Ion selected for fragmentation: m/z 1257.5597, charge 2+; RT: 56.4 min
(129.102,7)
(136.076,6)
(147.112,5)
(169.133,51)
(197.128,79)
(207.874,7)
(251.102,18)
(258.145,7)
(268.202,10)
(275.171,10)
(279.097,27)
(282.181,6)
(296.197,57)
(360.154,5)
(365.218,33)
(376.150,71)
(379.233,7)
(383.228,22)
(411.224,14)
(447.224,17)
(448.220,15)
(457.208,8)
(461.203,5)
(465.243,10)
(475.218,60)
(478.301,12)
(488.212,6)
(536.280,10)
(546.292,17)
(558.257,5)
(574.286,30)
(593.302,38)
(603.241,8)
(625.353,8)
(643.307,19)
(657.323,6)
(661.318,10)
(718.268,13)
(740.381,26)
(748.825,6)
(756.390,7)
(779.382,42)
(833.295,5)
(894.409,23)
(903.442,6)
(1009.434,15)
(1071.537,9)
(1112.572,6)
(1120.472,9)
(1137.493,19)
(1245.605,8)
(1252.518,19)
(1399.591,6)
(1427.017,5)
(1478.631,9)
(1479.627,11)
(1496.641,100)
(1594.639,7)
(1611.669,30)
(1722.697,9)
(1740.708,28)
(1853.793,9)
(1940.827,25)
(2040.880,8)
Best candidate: DYPVVSIEDPFDQDDWGAW[Trp->Kynurenin]QK
Probability correct: 90%
Modified residues: oxidation to kynurenine on W19; Chemical formula: C114H156N26O39; Protein: Alpha-enolase (ENO1, P06733); Species: Homo sapiens; Measured neutral mass: 2513.105 Da; Order taken from the database: D1-Y2
Peaks accounted for:
129.10 y1-H2O
136.08 Y immonium
147.11 y1
169.13 int. PV-CO
197.13 int. PV
251.10 a2
258.15 y2-NH3
275.17 y2
279.10 b2
296.20 int. PVV
360.15 int. DPF
376.15 b3
383.23 int. PVVS
447.22 a4
448.22 y3-NH3
457.21 b4-H2O
465.24 y3
475.22 b4
488.21 int. PFDQ
536.28 y4
546.29 a5
574.29 b5
593.30 y5
603.24 int. PFDQD
625.35 int. PVVSIE
643.31 b6-H2O
661.32 b6
718.27 int. PFDQDD
748.83 y12^2
756.39 b7-H2O
779.38 y6
894.41 y7
903.44 b8
1009.43 y8
1120.47 y9-NH3
1137.49 y9
1252.52 y10
1399.59 y11
1478.63 y12-H2O
1479.63 y12-NH3
1496.64 y12
1594.64 y13-NH3
1611.67 y13
1722.70 y14-H2O
1740.71 y14
1853.79 y15
1940.83 y16

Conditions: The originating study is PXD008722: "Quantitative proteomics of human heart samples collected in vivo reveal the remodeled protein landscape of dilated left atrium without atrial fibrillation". The biological source of the sample is Homo sapiens. Experimental condition: material: right atrium biopsy; clinical group: mitral valve regurgitation; fraction: 11. Enzymatic digestion was performed using trypsin. Spectra were recorded on Q Exactive using HCD fragmentation.